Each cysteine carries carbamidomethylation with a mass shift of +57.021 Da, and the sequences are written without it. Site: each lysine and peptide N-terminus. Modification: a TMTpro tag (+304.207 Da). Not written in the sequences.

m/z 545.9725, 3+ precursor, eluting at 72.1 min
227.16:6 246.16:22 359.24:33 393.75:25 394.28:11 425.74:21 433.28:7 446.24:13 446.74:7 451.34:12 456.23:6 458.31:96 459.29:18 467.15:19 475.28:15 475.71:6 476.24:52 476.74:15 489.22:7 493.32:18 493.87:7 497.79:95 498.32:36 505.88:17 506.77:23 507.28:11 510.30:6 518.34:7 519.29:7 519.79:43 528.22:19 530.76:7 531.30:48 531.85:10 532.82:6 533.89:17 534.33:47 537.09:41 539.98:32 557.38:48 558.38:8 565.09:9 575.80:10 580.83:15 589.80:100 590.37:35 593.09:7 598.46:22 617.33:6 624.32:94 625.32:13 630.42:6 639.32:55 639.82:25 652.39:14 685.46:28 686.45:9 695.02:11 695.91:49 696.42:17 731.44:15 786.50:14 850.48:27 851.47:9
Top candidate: FGDPETQVVLAR
P(correct): 99%
Alternative assignments: none close
Mods: only the fixed ones; Calculated monoisotopic mass: 1634.8953 Da; Precursor mass error: +0.3 ppm; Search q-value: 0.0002; From protein: Phosphoribosylamine--glycine ligase (purD, A0A291QBS9); Neutral mass: 1634.896 Da; Residues the ladder does not order: G2-D3, P4-E5
Labelled peaks: y2 246.16; y3 359.24; y7(2+) 393.75; y4 458.31; y4+i 459.29; b6(2+) 476.24; y9(2+) 506.77; b7-H2O(2+) 531.30; prec-H2O(3+) 539.98; y5 557.38; y5+i 558.38; b8-H2O(2+) 580.83; b8(2+) 589.80; y11(2+) 593.09; b3 624.32; b3+i 625.32; b9-H2O(2+) 630.42; b9(2+) 639.32; y6 685.46; y6+i 686.45; b10(2+) 695.91; b11(2+) 731.44; y7 786.50; b5 850.48; b5+i 851.47

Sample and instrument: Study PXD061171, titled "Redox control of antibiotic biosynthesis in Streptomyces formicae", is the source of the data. Biological source: Streptomyces formicae. Recorded for this sample: material: whole-cell biomass; medium: SFM agar; time: 5 days growth. The sample was digested using trypsin. The instrument was Orbitrap Eclipse, and the fragmentation method was CID. Expect fragment mass errors of up to 0.5 m/z.